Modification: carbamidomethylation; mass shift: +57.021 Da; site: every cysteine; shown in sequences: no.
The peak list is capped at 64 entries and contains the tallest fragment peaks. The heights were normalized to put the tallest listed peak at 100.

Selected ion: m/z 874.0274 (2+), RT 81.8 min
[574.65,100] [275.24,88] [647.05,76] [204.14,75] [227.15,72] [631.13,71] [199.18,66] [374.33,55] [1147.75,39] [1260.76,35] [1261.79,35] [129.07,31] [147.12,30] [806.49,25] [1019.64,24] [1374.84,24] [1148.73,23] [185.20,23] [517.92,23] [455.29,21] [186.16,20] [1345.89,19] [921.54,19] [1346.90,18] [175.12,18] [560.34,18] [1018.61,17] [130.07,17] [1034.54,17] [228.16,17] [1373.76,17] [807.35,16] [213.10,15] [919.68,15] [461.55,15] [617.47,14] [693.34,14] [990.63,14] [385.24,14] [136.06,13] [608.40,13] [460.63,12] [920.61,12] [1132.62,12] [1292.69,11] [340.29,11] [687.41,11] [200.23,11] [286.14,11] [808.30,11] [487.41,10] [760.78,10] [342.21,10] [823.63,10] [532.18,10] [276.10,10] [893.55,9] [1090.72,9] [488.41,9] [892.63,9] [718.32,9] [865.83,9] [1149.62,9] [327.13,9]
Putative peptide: LLLDPDRPVQLIVAGK
Estimated probability: 99%
Other contenders: none
PTMs: none; Mass error: -0.1 ppm; Bond coverage: 11 of 15; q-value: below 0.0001; Protein match: glycogen phosphorylase (MSMEG_4915, A0R1Y2); Position in protein: 537-552; Taxon: Mycolicibacterium smegmatis; Neutral mass: 1746.040 Da
Labelled peaks: [(147.12, "y(1)"), (204.14, "y(2)"), (275.24, "y(3)"), (374.33, "y(4)"), (487.41, "y(5)"), (1292.69, "y(12)"), (647.05, "y(12)^2"), (227.15, "b(2)"), (340.29, "b(3)"), (455.29, "b(4)"), (823.63, "b(7)"), (1019.64, "b(9)"), (1147.75, "b(10)"), (574.65, "b(10)^2"), (1260.76, "b(11)"), (631.13, "b(11)^2"), (1373.76, "b(12)"), (687.41, "b(12)^2"), (129.07, "y(1)-18"), (806.49, "b(7)-17"), (199.18, "a(2)"), (1345.89, "a(12)"), (807.35, "b(7)-17 13C"), (1148.73, "b(10) 13C"), (1261.79, "b(11) 13C")]

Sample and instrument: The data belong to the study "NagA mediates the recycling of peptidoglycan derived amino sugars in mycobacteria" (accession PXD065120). Species of origin: Mycolicibacterium smegmatis. Recorded for this sample: material: whole cells; medium: Middlebrook 7H9; time: mid-exponential phase (OD600 0.8); genotype: wild type. Digestion protease: trypsin. Mass spectrometer used: Orbitrap Fusion. Fragment masses are of low resolution, good to about 0.5 m/z.